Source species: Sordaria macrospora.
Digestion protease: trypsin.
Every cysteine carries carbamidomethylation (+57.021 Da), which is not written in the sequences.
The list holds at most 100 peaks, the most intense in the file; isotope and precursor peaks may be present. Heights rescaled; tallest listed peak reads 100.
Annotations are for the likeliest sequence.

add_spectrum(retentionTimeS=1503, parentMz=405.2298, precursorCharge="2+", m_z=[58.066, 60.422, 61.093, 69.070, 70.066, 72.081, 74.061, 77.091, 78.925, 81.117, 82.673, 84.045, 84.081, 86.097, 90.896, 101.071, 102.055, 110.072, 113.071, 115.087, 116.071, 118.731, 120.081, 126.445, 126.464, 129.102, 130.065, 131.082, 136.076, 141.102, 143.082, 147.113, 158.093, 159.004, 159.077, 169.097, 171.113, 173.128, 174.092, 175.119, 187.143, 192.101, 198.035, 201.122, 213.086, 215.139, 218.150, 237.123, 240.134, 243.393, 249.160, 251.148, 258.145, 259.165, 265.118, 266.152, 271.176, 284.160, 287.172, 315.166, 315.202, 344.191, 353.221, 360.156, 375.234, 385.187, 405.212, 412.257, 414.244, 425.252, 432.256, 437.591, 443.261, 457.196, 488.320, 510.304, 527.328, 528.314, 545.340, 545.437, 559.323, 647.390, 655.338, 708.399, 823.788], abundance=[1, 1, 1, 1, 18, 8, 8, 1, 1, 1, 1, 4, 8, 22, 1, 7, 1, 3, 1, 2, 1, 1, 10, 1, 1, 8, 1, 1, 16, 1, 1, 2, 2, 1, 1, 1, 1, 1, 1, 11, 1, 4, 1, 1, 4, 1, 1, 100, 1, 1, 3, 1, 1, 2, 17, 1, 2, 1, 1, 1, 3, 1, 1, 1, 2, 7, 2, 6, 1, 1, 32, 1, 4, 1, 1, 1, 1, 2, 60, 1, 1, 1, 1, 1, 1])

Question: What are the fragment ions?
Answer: 74.06 [a1], 86.10 [Imm-L/I], 136.08 [Imm-Y], 158.09 [y1-NH3], 171.11 [int(LG)], 173.13 [int(SL-CO)], 175.12 [y1], 201.12 [int(SL)], 237.12 [a2], 240.13 [int(LGS-H2O)], 258.15 [int(LGS)], 265.12 [b2], 271.18 [y2-NH3], 375.23 [y3], 414.24 [y4-H2O], 432.26 [y4], 527.33 [y5-H2O], 528.31 [y5-NH3], 545.34 [y5], 708.40 [y6]

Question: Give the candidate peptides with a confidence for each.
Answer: TYLGSLR
Chance of being right: 99%